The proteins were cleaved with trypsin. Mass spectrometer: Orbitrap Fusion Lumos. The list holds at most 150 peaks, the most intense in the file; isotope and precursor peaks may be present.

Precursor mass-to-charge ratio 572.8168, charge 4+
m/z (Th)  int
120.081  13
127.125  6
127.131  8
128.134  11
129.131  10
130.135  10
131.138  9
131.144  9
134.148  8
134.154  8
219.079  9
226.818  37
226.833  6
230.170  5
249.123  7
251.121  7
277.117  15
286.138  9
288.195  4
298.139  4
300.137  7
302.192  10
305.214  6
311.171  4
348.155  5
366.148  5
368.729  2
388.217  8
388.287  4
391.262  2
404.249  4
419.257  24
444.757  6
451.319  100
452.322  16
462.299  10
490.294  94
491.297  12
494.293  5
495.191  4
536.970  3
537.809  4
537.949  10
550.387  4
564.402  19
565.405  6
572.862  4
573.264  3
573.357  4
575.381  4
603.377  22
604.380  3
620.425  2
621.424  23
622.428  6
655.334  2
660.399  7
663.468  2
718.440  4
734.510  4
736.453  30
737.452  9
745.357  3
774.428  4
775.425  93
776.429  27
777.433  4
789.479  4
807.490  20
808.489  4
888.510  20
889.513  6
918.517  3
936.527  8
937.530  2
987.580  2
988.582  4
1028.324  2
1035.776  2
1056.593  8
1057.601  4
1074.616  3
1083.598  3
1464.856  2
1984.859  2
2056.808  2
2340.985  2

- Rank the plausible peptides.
  (tmtpro)-NAIGDIVSMFEAN(deam)GLK(tmtpro) (very strong, 99%)

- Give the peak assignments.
  120.081 [immonium F], 127.125 [reporter ion], 127.131 [reporter ion], 128.134 [reporter ion], 129.131 [reporter ion], 130.135 [reporter ion], 131.138 [reporter ion], 131.144 [reporter ion], 134.148 [reporter ion], 134.154 [reporter ion], 219.079 [internal SM], 249.123 [internal FE-CO], 277.117 [internal FE], 286.138 [internal IGD], 305.214 [whole tag], 348.155 [internal FEA], 366.148 [internal SMF], 368.729 [y4++], 391.262 [a1], 404.249 [y5++], 419.257 [b1], 451.319 [y1], 452.322 [y1 isotope], 462.299 [a2], 490.294 [b2], 491.297 [b2 isotope], 495.191 [internal SMFE], 564.402 [y2], 565.405 [y2 isotope], 575.381 [a3], 603.377 [b3], 604.380 [b3 isotope], 621.424 [y3], 622.428 [y3 isotope], 660.399 [b4], 718.440 [y4-H2O], 736.453 [y4], 737.452 [y4 isotope], 775.425 [b5], 776.429 [b5 isotope], 777.433 [b5 2nd isotope], 807.490 [y5], 808.489 [y5 isotope], 888.510 [b6], 889.513 [b6 isotope], 918.517 [y6-H2O], 936.527 [y6], 937.530 [y6 isotope], 987.580 [b7], 1056.593 [b8-H2O], 1057.601 [b8-H2O isotope], 1074.616 [b8], 1083.598 [y7]

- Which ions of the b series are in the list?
  b1, b2, b3, b4, b5, b6, b7 and b8.

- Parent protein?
  Nucleoside diphosphate kinase (ndk, Q6MGU4), residues 18 to 33.

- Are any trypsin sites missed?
  No site was missed.

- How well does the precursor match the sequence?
  Calc. m/z 572.8168, error +0.1 ppm.